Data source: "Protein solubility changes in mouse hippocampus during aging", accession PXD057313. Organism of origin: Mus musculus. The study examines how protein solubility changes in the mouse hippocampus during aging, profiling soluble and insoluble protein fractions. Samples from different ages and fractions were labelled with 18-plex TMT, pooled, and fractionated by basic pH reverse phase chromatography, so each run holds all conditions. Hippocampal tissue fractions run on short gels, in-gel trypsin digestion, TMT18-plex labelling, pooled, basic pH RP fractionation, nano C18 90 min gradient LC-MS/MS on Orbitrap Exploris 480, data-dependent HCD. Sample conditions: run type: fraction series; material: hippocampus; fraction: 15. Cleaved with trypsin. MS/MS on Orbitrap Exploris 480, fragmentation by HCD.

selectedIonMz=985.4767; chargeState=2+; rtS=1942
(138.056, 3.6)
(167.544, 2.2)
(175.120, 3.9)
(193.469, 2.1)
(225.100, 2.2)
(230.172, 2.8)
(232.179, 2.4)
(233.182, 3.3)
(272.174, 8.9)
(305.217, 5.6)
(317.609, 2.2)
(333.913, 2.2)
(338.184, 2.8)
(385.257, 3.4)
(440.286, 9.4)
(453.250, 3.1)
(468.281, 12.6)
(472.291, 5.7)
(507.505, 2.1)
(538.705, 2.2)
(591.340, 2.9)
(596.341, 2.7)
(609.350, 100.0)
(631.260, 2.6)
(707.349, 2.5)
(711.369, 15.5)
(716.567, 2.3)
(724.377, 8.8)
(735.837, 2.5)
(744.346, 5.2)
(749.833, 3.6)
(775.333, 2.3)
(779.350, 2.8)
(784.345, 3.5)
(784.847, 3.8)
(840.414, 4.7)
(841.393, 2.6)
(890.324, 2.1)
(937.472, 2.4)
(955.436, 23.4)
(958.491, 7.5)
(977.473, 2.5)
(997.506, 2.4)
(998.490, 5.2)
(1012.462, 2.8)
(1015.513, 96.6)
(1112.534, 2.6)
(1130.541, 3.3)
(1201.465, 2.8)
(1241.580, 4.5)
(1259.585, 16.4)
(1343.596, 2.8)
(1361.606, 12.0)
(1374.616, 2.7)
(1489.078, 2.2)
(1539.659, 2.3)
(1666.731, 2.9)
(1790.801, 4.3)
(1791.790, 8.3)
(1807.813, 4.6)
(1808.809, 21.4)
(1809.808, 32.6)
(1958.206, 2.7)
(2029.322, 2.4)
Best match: [+304.2071]-YQDEDGPHDHSLPR [confident]
Chemical formula: C78[13C]7H125N23[15N]2O29
Calculated mass: 1968.9251 Da
Error: +7.0 ppm
Matched intensity: 73%
Organism: Mus musculus
Order not shown by the fragments: P7-H8
Peaks accounted for: y1 (175.120) | internal HS (225.100) | y2 (272.174) | intact tag (305.217) | internal HSL (338.184) | y3 (385.257) | a1 (440.286) | b1 (468.281) | y4 (472.291) | y5-H2O (591.340) | b2 (596.341) | y5 (609.350) | y6-NH3 (707.349) | b3 (711.369) | y6 (724.377) | b10^2+ (749.833) | b11-H2O^2+ (784.345) | b11-H2O^2+ 13C (784.847) | b4 (840.414) | b5 (955.436) | y8 (958.491) | y9-H2O (997.506) | y9-NH3 (998.490) | b6 (1012.462) | y9 (1015.513) | y10-H2O (1112.534) | y10 (1130.541) | y11-H2O (1241.580) | y11 (1259.585) | b9-H2O (1343.596) | b9 (1361.606) | y12 (1374.616)